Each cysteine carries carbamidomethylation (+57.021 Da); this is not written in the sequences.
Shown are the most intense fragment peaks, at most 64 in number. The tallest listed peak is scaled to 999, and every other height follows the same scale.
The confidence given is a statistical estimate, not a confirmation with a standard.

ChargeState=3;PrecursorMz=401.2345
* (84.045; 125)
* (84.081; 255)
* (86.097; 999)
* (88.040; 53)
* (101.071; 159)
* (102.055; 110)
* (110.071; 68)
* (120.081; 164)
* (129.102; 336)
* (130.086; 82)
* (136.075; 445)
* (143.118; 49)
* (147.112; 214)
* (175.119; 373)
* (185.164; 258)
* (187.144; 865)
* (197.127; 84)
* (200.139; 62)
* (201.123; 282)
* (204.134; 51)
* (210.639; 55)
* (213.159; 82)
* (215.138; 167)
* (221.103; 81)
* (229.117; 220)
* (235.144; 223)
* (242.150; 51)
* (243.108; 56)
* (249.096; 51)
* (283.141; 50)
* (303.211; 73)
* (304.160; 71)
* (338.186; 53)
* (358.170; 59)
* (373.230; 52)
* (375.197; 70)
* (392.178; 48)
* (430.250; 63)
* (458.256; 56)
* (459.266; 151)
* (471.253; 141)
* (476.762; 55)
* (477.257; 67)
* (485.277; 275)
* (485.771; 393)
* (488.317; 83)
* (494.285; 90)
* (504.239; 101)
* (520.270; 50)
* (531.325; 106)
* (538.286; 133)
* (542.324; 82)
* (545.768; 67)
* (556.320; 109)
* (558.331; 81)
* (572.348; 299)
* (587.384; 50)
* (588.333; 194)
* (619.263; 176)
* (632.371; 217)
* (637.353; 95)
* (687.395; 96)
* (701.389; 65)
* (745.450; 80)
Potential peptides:
* TLQNLTEVKR | 99%
Elemental formula: C51H92N16O17
Precursor error: -0.8 ppm
Bond coverage: 7 of 9
Measured neutral mass: 1200.682 Da
Order taken from the database: T1-L2, E7-V8
Peak labels:
* 175.12 = y1
* 303.21 = y2
* 531.33 = y4
* 632.37 = y5
* 745.45 = y6
* 373.23 = y6²⁺
* 430.25 = y7²⁺
* 494.29 = y8²⁺
* 215.14 = b2
* 485.28 = y8-H2O²⁺
* 485.77 = y8-NH3²⁺
* 197.13 = b2-H2O
* 187.14 = a2
* 84.05 = immonium E-H2O
* 84.08 = immonium K-NH3
* 86.10 = immonium L/I
* 101.07 = immonium Q
* 102.06 = immonium E

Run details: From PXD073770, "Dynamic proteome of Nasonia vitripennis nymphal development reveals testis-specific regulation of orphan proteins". The sample analysed here came from Nasonia vitripennis. Proteins were digested with trypsin. The instrument was Q Exactive HF.